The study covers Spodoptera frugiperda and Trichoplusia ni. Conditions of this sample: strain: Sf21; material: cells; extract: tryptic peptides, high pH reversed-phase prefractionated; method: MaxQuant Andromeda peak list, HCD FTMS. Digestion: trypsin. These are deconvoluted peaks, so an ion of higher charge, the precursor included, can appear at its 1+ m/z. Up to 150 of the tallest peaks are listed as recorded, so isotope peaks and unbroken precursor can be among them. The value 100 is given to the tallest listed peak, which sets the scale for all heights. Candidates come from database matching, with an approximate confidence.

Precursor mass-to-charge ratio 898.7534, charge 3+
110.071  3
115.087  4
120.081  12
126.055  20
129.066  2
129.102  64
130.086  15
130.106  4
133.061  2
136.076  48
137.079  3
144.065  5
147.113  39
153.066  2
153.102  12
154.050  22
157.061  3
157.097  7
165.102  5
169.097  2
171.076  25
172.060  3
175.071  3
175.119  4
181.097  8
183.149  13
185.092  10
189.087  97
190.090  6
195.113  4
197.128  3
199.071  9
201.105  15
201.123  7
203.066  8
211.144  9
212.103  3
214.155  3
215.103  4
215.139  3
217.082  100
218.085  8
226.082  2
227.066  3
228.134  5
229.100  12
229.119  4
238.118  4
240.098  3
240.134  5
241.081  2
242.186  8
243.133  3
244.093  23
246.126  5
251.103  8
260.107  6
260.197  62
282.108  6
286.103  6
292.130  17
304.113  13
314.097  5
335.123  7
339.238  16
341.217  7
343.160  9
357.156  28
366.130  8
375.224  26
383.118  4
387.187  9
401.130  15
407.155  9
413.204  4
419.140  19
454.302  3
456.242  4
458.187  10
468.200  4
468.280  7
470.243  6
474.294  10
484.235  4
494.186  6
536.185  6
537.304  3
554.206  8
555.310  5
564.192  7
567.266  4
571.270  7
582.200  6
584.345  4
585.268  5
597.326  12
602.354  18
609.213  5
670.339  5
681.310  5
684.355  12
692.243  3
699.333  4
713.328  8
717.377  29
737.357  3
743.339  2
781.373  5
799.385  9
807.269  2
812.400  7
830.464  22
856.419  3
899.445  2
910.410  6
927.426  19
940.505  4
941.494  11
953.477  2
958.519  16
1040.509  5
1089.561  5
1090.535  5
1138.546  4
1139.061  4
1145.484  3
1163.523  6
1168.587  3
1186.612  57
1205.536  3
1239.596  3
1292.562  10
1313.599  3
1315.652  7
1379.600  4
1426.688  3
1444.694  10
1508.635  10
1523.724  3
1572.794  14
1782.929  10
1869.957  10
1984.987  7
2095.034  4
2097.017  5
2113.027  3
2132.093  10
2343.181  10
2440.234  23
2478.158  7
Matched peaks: 129.102 y1-H2O; 130.086 y1-NH3; 130.106 y1-H2O isotope; 136.076 immonium Y; 137.079 immonium Y isotope; 147.113 y1; 157.097 int(SP-CO); 175.071 int(SD-CO); 183.149 int(PI-CO); 185.092 int(SP); 189.087 a2; 190.090 a2 isotope; 199.071 b2-H2O; 201.105 int(PM-CO); 201.123 int(ID-CO); 203.066 int(SD); 211.144 int(PI); 215.103 int(VD); 217.082 b2; 218.085 b2 isotope; 228.134 int(QV); 229.100 int(PM); 229.119 int(ID); 242.186 y2-H2O; 244.093 int(QD); 260.107 int(MQ); 260.197 y2; 286.103 b3-H2O; 292.130 int(YQ); 304.113 b3; 339.238 int(PIK); 343.160 int(DQV); 357.156 int(PMQ); 366.130 int(SDY); 375.224 y3; 387.187 int(KEE); 401.130 b4-H2O; 407.155 int(DYQ); 413.204 int(DSPI); 419.140 b4; 456.242 int(IDQV); 458.187 int(DQVD); 468.280 int(PIKE); 470.243 int(PMQI); 474.294 y4; 494.186 int(SDYQ); 554.206 a5; 564.192 b5-H2O; 582.200 b5; 584.345 y5-H2O; 585.268 int(PMQID); 597.326 int(PIKEE); 602.354 y5; 713.328 int(PMQIDQ); 717.377 y6; 830.464 y7; 940.505 y8-H2O; 941.494 y8-NH3; 958.519 y8; 1089.561 y9; 1186.612 y10; 1239.596 y21++; 1315.652 y11; 1379.600 b12; 1426.688 y12-H2O; 1444.694 y12; 1508.635 b13; 1572.794 y13; 1782.929 y15; 1869.957 y16; 1984.987 y17; 2095.034 y18-H2O; 2478.158 y21
Sequence: SESDYQDSPIKEEPMQIDQVDIK (prob. 99%)
Intensity explained: 72% | From protein: DNA topoisomerase I (LOC118273729, A0A2H1WTL6) | Location: 215-237 | Stretches of unproven order: S1-E2, P9-I10